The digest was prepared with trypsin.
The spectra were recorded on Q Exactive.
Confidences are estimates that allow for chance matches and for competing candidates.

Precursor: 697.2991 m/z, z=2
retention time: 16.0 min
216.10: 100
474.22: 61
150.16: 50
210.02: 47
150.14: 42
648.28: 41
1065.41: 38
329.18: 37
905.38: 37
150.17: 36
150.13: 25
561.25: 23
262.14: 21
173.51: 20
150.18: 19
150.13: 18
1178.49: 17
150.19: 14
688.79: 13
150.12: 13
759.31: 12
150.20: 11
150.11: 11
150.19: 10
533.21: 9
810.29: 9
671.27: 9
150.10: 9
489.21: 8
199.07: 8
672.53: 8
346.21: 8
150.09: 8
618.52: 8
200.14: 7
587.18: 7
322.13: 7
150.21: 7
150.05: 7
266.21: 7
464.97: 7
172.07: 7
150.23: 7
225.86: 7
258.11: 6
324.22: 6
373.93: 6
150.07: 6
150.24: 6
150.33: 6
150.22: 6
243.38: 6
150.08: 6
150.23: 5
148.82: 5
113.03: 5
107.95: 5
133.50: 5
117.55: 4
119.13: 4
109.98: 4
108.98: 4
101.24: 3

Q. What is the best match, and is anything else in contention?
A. TNLC(cam)EQSSPDDK (99%)

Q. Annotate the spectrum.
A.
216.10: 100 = b2
474.22: 61 = y4
150.16: 50 = ?
210.02: 47 = ?
150.14: 42 = ?
648.28: 41 = y6
1065.41: 38 = y9
329.18: 37 = b3
905.38: 37 = y8
150.17: 36 = ?
150.13: 25 = ?
561.25: 23 = y5
262.14: 21 = y2
173.51: 20 = ?
150.18: 19 = ?
150.13: 18 = ?
1178.49: 17 = y10
150.19: 14 = ?
688.79: 13 = precursor-NH3²⁺
150.12: 13 = ?
759.31: 12 = y7-NH3
150.20: 11 = ?
150.11: 11 = ?
150.19: 10 = ?
533.21: 9 = y9²⁺
810.29: 9 = ?
671.27: 9 = ?
150.10: 9 = ?
489.21: 8 = b4
199.07: 8 = b2-NH3
672.53: 8 = ?
346.21: 8 = ?
150.09: 8 = ?
618.52: 8 = ?
200.14: 7 = ?
587.18: 7 = ?
322.13: 7 = ?
150.21: 7 = ?
150.05: 7 = ?
266.21: 7 = ?
464.97: 7 = ?
172.07: 7 = ?
150.23: 7 = ?
225.86: 7 = ?
258.11: 6 = ?
324.22: 6 = ?
373.93: 6 = ?
150.07: 6 = ?
150.24: 6 = ?
150.33: 6 = ?
150.22: 6 = ?
243.38: 6 = ?
150.08: 6 = ?
150.23: 5 = ?
148.82: 5 = ?
113.03: 5 = ?
107.95: 5 = ?
133.50: 5 = ?
117.55: 4 = ?
119.13: 4 = ?
109.98: 4 = ?
108.98: 4 = ?
101.24: 3 = ?

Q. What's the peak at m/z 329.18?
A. m/z 329.18 is due to b3, that is, the first 3 residues (TNL), charge 1+.

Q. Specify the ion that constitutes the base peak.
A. It is b2 at m/z 216.10: the first 2 residues (TN), charge 1+.

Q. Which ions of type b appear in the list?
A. b2, b3 and b4.